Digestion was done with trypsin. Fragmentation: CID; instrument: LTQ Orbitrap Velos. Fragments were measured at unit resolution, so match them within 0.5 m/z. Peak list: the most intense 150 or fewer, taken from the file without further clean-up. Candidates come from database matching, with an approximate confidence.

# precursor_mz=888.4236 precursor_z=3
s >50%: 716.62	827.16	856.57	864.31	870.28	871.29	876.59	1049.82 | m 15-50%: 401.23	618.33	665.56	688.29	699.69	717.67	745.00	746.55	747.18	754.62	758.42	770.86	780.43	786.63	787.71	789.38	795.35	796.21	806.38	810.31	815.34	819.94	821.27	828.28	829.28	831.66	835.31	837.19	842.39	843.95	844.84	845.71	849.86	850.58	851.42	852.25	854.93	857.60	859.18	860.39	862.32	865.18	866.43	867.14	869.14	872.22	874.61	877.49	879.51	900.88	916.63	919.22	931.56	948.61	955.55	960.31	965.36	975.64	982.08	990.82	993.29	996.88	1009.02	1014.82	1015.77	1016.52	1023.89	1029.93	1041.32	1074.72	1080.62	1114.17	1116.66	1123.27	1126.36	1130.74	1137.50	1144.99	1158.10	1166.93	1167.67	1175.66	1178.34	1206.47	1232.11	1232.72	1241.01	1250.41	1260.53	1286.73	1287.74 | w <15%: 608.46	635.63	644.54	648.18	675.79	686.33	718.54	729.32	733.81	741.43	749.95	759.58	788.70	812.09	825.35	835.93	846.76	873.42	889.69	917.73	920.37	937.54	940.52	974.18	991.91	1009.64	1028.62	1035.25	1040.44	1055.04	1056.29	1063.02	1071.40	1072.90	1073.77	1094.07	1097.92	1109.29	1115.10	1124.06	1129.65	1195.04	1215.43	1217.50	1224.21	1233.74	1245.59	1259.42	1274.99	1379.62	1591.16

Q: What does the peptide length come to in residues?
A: Peptide length = 23 residues.

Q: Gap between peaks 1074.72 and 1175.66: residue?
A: That is a gap of 100.94, so it matches threonine (T) (residue mass 101.05).

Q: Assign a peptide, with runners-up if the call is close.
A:
#1 ALFSFLEEHTGPQDNIM(+15.99)VINDEK (prob. 0.99)

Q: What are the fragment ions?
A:
y5: 618.33
y10: 1206.47
y12++: 716.62
y13++: 745.00
y14++: 795.35
y17++: 993.29
y18++: 1049.82
y19++: 1123.27
y21+++: 827.16
b8: 937.54
b9: 1074.72
b10: 1175.66
b11: 1232.72
b12++: 665.56
b15++: 843.95
b17++: 974.18
y7 or y15++: 864.31
b11 iso1: 1233.74

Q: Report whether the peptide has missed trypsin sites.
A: It has none.

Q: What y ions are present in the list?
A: y5, y10, y12, y13, y14, y17, y18, y19 and y21.

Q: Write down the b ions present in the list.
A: b8, b9, b10, b11, b12, b15 and b17.